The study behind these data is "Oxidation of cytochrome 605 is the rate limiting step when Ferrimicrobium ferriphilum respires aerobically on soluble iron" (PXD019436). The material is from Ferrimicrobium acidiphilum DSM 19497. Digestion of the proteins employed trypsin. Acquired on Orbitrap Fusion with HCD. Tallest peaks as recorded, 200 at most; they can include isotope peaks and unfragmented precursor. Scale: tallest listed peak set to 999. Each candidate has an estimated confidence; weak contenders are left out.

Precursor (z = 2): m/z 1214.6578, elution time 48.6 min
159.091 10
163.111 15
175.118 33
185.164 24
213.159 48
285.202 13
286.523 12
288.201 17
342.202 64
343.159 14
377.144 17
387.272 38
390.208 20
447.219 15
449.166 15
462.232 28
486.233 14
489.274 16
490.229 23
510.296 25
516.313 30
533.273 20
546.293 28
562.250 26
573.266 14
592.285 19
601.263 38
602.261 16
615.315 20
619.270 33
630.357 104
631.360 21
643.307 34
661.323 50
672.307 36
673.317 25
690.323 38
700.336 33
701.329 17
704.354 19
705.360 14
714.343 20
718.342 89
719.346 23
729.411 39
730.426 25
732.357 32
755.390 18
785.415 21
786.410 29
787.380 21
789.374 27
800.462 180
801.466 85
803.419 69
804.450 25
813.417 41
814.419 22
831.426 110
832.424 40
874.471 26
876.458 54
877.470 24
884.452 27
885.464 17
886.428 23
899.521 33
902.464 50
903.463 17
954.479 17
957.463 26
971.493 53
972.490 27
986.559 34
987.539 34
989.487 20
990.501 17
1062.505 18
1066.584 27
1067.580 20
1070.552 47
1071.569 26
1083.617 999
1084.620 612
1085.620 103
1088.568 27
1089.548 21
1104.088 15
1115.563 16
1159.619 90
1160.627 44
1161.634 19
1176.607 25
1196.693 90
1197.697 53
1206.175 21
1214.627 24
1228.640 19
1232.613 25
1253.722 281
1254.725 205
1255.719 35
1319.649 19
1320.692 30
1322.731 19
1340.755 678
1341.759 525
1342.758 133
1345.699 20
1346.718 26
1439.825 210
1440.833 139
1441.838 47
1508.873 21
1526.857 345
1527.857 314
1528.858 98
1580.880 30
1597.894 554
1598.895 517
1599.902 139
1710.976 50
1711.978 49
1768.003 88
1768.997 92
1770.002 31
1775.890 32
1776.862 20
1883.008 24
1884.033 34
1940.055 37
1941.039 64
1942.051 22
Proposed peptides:
  VLEFGDGIASVSGLPSVAVNEVLR	0.99
Elemental formula: C108H178N28O35
Error: +0.0 ppm
Intensity explained: 83%
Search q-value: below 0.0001
Source protein: ATP synthase subunit alpha (atpA, A0A0D8FX63)
Position in protein: 35-58
Species: Ferrimicrobium acidiphilum
Measured neutral mass: 2427.301 Da
Residues the ladder does not order: V1-L2, A18-V19
Annotated peaks:
  175.118 y1 +R
  288.201 y2 +L
  387.272 y3 +V
  516.313 y4 +E
  630.357 y5 +N
  800.462 y7 +AV
  899.521 y8 +V
  986.559 y9 +S
  1083.617 y10 +P
  1196.693 y11 +L
  1253.722 y12 +G
  1340.755 y13 +S
  1439.825 y14 +V
  1526.857 y15 +S
  1597.894 y16 +A
  1710.976 y17 +I
  1768.003 y18 +G
  1883.008 y19 +D
  1940.055 y20 +G
  213.159 b2 +VL
  342.202 b3 +E
  489.274 b4 +F
  546.293 b5 +G
  661.323 b6 +D
  718.342 b7 +G
  831.426 b8 +I
  902.464 b9 +A
  989.487 b10 +S
  1088.568 b11 +V
  1232.613 b13 +SG
  1345.699 b14 +L
  1066.584 y10-NH3
  1322.731 y13-H2O
  1580.880 y16-NH3
  643.307 b6-H2O
  700.336 b7-H2O
  813.417 b8-H2O
  884.452 b9-H2O
  971.493 b10-H2O
  1070.552 b11-H2O
  185.164 a2
  874.471 a9
  343.159 internal-VNE
  377.144 internal-FGDG
  449.166 internal-EFGD
  631.360 y5 isotope
  719.346 b7 isotope
  801.466 y7 isotope
  814.419 b8-H2O isotope
  832.424 b8 isotope
  885.464 b9-H2O isotope
  903.463 b9 isotope
  972.490 b10-H2O isotope
  1067.580 y10-NH3 isotope
  1084.620 y10 isotope
  1085.620 y10 2nd isotope
  1197.697 y11 isotope
  1254.725 y12 isotope
  1255.719 y12 2nd isotope
  1341.759 y13 isotope
  1342.758 y13 2nd isotope
  1440.833 y14 isotope
  1441.838 y14 2nd isotope
  1527.857 y15 isotope
  1528.858 y15 2nd isotope
  1598.895 y16 isotope
  1599.902 y16 2nd isotope
  1711.978 y17 isotope
  1768.997 y18 isotope
  1770.002 y18 2nd isotope